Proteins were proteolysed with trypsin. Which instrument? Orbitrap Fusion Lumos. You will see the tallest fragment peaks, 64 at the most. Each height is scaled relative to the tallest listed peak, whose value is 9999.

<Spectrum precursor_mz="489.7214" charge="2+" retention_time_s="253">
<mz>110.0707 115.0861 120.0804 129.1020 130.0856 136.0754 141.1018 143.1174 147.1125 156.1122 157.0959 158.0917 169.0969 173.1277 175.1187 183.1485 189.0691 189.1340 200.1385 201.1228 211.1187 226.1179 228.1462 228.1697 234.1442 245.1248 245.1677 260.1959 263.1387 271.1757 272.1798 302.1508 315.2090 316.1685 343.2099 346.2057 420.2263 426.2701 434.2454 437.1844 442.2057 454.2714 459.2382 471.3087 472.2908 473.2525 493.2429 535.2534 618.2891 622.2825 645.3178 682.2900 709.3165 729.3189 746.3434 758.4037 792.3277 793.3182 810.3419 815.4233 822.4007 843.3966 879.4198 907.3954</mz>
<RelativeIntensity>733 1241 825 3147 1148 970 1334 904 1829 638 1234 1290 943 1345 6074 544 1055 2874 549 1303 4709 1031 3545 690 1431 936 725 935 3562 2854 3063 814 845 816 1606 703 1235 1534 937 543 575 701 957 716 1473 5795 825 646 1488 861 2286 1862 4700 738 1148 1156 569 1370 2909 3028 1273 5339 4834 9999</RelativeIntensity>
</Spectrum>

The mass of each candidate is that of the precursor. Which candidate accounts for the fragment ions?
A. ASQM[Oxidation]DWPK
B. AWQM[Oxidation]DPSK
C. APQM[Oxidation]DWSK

C

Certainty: confident, 99%
What each peak is:
129.1020 → y1-H2O
130.0856 → y1-NH3
141.1018 → a2
147.1125 → y1
169.0969 → b2
234.1442 → y2
420.2263 → y3
535.2534 → y4
618.2891 → y5-CH4SO
682.2900 → y5
746.3434 → y6-CH4SO
792.3277 → y6-H2O
793.3182 → y6-NH3
810.3419 → y6
843.3966 → y7-CH4SO
907.3954 → y7